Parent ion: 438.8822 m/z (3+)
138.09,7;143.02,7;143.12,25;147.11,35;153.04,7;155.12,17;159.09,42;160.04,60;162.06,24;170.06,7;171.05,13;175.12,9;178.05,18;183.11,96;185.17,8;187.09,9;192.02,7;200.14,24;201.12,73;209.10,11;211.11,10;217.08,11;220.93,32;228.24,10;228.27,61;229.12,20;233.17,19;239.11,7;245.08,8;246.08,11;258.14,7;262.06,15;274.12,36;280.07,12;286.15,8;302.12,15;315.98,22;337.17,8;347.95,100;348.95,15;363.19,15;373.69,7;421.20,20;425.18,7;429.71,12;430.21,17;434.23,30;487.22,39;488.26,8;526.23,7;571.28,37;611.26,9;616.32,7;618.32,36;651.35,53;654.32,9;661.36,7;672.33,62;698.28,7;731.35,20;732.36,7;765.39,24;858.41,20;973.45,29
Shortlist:
#1 EVIDWTHASEK (confident)
Chemical formula: C58H87N15O20
Mass error: -0.3 ppm
Explained intensity: 34%
Measured neutral mass: 1313.625 Da
Ion assignments:
y1 147.11
W immonium 159.09
a2 201.12
y4-NH3++ 209.10
b2-H2O 211.11
b2 229.12
y2-H2O 258.14
y5++ 286.15
y3 363.19
y7-NH3++ 421.20
HASE internal 425.18
y7++ 429.71
y4 434.23
y8++ 487.22
y5 571.28
y6-H2O 654.32
y6 672.33
y7 858.41
y8 973.45

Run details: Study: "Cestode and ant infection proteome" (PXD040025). Organism of origin: Temnothorax nylanderi. Enzyme used for proteolysis: trypsin. Fragmentation was carried out by HCD, with Q Exactive HF as the instrument.